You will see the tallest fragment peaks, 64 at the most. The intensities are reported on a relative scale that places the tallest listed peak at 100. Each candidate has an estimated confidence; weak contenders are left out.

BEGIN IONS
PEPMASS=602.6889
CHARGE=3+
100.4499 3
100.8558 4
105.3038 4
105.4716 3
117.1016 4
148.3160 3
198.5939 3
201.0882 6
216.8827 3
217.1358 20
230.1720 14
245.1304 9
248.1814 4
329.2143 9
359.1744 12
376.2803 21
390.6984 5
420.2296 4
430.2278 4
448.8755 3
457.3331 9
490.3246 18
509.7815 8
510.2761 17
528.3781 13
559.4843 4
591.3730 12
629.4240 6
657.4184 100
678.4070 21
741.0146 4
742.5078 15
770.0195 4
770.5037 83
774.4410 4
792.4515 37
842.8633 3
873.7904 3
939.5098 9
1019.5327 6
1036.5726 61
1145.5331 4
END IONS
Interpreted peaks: b4+ (657.4184), b5+ (770.5037), y7+ (1036.5726), y5+ (792.4515), y1+ (376.2803), y4+ (678.4070), int. PF-CO (217.1358), y2+ (490.3246), y7-NH3++ (510.2761), a5+ (742.5078), intact tag (230.1720), b3+ (528.3781), y3+ (591.3730), int. PFN (359.1744), b4++ (329.2143), int. PF (245.1304), y7-H2O++ (509.7815), int. AE (201.0882), a4+ (629.4240), y5-H2O+ (774.4410)
Candidates, best first:
#1 K[TMT6plex]VAEIPFNSTNK[TMT6plex] | good
#2 [TMT6plex]-KVAEIPFNSTNK[TMT6plex] | speculative
Modified residues: a TMT 6/10/11-plex tag on K1 and a TMT 6/10/11-plex tag on K12 | Chemical formula: C76[13C]8H138N18[15N]2O23 | Monoisotopic mass: 1805.0453 Da | Explained intensity: 84% | Backbone bonds with an ion: 8 of 11 | Measured neutral mass: 1805.045 Da

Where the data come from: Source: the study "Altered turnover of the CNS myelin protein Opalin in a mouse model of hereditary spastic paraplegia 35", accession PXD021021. The sample derives from Mus musculus. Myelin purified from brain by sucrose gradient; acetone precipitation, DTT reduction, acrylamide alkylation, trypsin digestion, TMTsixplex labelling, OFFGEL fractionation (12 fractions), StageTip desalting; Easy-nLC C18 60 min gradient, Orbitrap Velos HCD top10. enzyme=trypsin. The instrument was LTQ Orbitrap Velos. Fragment peaks have been charge-reduced to 1+ wherever their charge could be determined.